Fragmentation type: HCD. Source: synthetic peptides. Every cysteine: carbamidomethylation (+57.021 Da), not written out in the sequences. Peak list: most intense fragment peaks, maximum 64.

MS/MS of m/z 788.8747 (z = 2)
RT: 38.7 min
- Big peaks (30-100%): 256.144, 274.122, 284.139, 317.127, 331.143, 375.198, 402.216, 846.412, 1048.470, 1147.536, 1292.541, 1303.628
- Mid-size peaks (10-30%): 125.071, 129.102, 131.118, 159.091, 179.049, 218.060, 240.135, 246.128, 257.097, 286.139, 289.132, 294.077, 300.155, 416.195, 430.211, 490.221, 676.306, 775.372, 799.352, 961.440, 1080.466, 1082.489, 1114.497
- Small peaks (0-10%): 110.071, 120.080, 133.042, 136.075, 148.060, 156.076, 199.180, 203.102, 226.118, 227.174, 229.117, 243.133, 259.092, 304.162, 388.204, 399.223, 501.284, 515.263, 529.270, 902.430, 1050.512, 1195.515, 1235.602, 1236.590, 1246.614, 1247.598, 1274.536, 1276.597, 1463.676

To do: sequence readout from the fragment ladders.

Precursor at m/z 788.8747 and 2+, hence neutral mass 1575.735 Da.

The y-ion series, read from the C-terminus, with a start of 19.018 (water plus a proton):
y1 148.060: +129.042 = E
y2 304.162: +156.102 = R
y3 375.198: +71.036 = A
y4 490.221: +115.023 = D
y5 676.306: +186.085 = W
y6 775.372: +99.066 = V
y7 846.412: +71.040 = A
y8 961.440: +115.028 = D
y9 1048.470: +87.030 = S
y10 1147.536: +99.066 = V
y11 1246.614: +99.078 = V
y12 1303.628: +57.014 = G
MH+ minus the last y ion: 273.11 = a gap, perhaps C(+57.02) + L/I, or S + W

Reading from the N-terminal end, the b series starts at a proton (1.007):
b2 274.122: +273.115 = a gap, perhaps C(+57.02) + L/I, or S + W
b3 331.143: +57.021 = G
b4 430.211: +99.068 = V

These singly charged ions give only part of the sequence: [273.115 Da]GVVSDAVWDARE.

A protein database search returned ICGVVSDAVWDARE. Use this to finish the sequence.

IC[Carbamidomethyl] weighs 273.115, for the gap of 273.115.
Peptide mass: 1575.735 Da (calculated).

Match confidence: 99%
Fragment annotation:
m/z 133.042: imm(C(cam))
m/z 148.060: y(1)+
m/z 159.091: imm(W)
m/z 218.060: internal CG
m/z 246.128: a(2)+
m/z 274.122: b(2)+
m/z 286.139: internal DAV
m/z 304.162: y(2)+
m/z 317.127: internal CGV
m/z 331.143: b(3)+
m/z 375.198: y(3)+
m/z 402.216: a(4)+
m/z 416.195: internal CGVV
m/z 430.211: b(4)+
m/z 490.221: y(4)+
m/z 676.306: y(5)+
m/z 775.372: y(6)+
m/z 846.412: y(7)+
m/z 961.440: y(8)+
m/z 1048.470: y(9)+
m/z 1147.536: y(10)+
m/z 1246.614: y(11)+
m/z 1303.628: y(12)+